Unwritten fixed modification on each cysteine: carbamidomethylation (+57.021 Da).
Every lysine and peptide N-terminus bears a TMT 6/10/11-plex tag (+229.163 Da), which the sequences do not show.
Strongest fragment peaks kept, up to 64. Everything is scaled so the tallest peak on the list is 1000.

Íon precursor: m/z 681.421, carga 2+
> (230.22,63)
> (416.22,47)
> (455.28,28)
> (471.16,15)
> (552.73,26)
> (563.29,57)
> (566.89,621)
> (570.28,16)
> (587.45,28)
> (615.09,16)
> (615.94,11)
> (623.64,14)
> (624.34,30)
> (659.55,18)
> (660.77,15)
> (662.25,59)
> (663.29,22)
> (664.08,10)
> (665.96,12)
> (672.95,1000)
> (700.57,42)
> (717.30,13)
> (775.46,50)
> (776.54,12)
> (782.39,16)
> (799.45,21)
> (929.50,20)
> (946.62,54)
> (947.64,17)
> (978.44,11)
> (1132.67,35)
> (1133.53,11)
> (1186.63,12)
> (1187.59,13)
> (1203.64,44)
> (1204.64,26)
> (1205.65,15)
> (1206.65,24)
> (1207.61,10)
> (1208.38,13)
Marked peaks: 230.22 is y2 +PN; 587.45 is y3 +K; 700.57 is y4 +L; 799.45 is y5 +V; 946.62 is y6 +F; 416.22 is b1 +W; 563.29 is b2 +F; 662.25 is b3 +V; 775.46 is b4 +L; 1132.67 is b5 +K; 566.89 is b5++; 663.29 is b3 iso1; 776.54 is b4 iso1; 947.64 is y6 iso1; 1133.53 is b5 iso1
Suggested sequence: WFVLKPN - firm
Mods: only the fixed ones
Elemental formula: C62[13C]8H106N12[15N]2O13
Monoisotopic mass: 1360.8273 Da
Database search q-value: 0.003
From protein: Switch-associated protein 70 (SWAP70, Q9UH65)
Location: 231-237
Measured neutral mass: 1360.827 Da
Cleavage: one end was not made by the enzyme
Stretches of unproven order: P6-N7

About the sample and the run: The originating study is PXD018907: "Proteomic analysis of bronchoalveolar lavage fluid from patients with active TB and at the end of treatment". This one is from Homo sapiens. Sample conditions: material: bronchoalveolar lavage fluid supernatant; mixed groups: active TB pretreatment and end of treatment in one TMT set; extract: albumin and IgG depleted, C18 StageTip fractionated peptides; fraction: fraction 10. Proteins were digested with trypsin. The instrument in this experiment was Orbitrap Fusion Lumos; ions were fragmented by CID. Fragments were measured at unit resolution, so match them within 0.5 m/z.